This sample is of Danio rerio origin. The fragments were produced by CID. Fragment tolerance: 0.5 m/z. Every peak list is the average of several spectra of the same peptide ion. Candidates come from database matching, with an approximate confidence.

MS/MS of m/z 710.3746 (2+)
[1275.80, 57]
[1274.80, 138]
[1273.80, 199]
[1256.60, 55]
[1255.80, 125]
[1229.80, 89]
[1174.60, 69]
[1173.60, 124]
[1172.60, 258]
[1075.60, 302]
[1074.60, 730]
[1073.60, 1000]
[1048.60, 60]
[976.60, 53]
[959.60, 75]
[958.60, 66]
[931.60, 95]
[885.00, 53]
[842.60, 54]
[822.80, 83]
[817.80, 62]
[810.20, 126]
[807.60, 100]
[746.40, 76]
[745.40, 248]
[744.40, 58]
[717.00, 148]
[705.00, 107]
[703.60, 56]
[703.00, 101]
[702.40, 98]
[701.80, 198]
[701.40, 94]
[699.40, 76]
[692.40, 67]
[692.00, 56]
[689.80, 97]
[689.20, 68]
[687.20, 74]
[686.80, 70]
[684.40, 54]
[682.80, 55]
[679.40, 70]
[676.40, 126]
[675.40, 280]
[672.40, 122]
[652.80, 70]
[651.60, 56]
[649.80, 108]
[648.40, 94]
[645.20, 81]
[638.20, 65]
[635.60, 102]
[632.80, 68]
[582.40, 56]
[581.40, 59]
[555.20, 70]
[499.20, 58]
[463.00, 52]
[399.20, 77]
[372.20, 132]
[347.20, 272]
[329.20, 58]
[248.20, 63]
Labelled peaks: 248.20 [y2 +TK]; 347.20 [y3 +V]; 648.40 [y5 +WD]; 745.40 [y6 +P]; 1048.60 [y8 +FR]; 581.40 [y9²⁺ +L]; 372.20 [b3 +Q[Gln->pyro-Glu]FL]; 675.40 [b5 +FR]; 958.60 [b7 +PW]; 1073.60 [b8 +D]; 1172.60 [b9 +V]; 329.20 [y3-H2O]; 744.40 [a6]; 701.40 [precursor-H2O²⁺]; 676.40 [b5 isotope]; 746.40 [y6 isotope]; 1074.60 [b8 isotope]; 1173.60 [b9 isotope]
Call: Q[Gln->pyro-Glu]FLFRPWDVTK, high
Modified residues: cyclisation to pyroglutamate on Q1
Molecular formula: C70H98N16O16
Calculated monoisotopic mass: 1418.7347 Da
Order taken from the database: Q1-F2, F4-R5, T10-K11